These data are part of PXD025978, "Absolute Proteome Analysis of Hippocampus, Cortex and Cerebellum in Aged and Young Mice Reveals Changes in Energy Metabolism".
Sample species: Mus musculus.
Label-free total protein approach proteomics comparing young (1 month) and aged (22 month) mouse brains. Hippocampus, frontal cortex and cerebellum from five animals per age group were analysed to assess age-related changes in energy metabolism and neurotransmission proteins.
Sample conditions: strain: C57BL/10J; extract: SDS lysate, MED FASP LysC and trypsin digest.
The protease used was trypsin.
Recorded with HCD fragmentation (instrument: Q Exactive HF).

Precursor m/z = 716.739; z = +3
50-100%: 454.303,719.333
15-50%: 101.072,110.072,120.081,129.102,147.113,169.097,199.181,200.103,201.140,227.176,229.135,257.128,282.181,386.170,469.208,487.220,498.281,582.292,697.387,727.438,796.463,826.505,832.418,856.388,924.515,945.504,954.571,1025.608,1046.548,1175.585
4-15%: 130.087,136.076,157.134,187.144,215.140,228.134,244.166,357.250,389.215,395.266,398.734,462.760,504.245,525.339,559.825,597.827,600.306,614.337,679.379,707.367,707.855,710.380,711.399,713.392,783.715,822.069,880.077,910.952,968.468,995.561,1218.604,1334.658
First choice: PAILSSQVQAQAQVTTAPPLK (confidence 99%)
Mods: none
Chemical formula: C95H162N26O30
Matched intensity: 37%
Bond coverage: 15 of 20
Organism: Mus musculus
Neutral mass: 2147.195 Da
Peak assignments:
y1: 147.113
y3: 357.250
y4: 454.303
y5: 525.339
y7: 727.438
y8: 826.505
y9: 954.571
y10: 1025.608
b2: 169.097
b3: 282.181
b4: 395.266
b7: 697.387
b8: 796.463
b9: 924.515
b10: 995.561
y1-H2O: 129.102
y1-NH3: 130.087
b7-H2O: 679.379
immonium Q: 101.072